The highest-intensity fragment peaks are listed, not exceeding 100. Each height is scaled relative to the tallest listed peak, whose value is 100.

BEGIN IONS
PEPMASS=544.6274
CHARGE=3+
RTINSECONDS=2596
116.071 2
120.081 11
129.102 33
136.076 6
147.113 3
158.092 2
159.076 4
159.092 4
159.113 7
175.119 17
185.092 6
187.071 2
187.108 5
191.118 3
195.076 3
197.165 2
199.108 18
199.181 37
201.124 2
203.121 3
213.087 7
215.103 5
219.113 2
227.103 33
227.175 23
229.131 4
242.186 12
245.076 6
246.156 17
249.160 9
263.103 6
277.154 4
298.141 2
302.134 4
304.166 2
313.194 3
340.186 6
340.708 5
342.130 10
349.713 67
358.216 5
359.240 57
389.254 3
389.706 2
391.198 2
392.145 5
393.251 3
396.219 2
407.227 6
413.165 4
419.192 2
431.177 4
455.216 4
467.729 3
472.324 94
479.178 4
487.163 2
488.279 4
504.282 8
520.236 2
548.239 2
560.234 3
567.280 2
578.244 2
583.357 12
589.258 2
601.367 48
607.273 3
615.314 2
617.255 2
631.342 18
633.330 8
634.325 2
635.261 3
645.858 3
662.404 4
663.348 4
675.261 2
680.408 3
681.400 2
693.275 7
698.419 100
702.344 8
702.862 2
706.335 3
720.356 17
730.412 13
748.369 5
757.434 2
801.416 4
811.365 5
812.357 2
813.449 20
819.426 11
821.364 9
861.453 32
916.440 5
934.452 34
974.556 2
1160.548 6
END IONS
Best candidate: IKFDQ(+0.98)SVDPEIIAR, probability 0.98
Mods: deamidation on Q5; Formula: C73H118N18O24; Calculated mass: 1630.8566 Da; Error: +2.3 ppm; Backbone bonds with an ion: 12 of 13; From protein: ATP-dependent zinc metalloprotease YME1L1 (YME1L1, Q96TA2); Residues: 523-536; Taxon: Homo sapiens; Stretches of unproven order: I1-K2
Fragment matches: 120.081 [immonium F], 158.092 [y1-NH3], 159.113 [SV-CO internal], 175.119 [y1], 185.092 [DP-CO internal], 187.108 [SV internal], 199.108 [PE-CO internal], 199.181 [II-CO internal], 213.087 [DP internal], 215.103 [VD internal], 227.103 [PE internal], 227.175 [II internal], 229.131 [y2-NH3], 242.186 [b2], 245.076 [DQ(+0.98) internal], 246.156 [y2], 263.103 [FD internal], 302.134 [SVD internal], 340.186 [PEI internal], 340.708 [y6-H2O^2], 342.130 [DPE internal], 349.713 [y6^2], 359.240 [y3], 389.254 [b3], 391.198 [KFD internal], 392.145 [FDQ(+0.98) internal], 407.227 [y7^2], 431.177 [DQ(+0.98)SV internal], 455.216 [DPEI internal], 467.729 [b8^2], 472.324 [y4], 479.178 [FDQ(+0.98)S internal], 504.282 [b4], 583.357 [y5-H2O], 601.367 [y5], 615.314 [b5-H2O], 633.330 [b5], 680.408 [y6-H2O], 681.400 [y6-NH3], 698.419 [y6], 702.344 [b6-H2O], 720.356 [b6], 801.416 [b7-H2O], 813.449 [y7], 819.426 [b7], 916.440 [b8-H2O], 934.452 [b8], 1160.548 [b10]

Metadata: Sampled organism(s): Homo sapiens. The peptides result from digestion with trypsin. Fragmentation was carried out by HCD.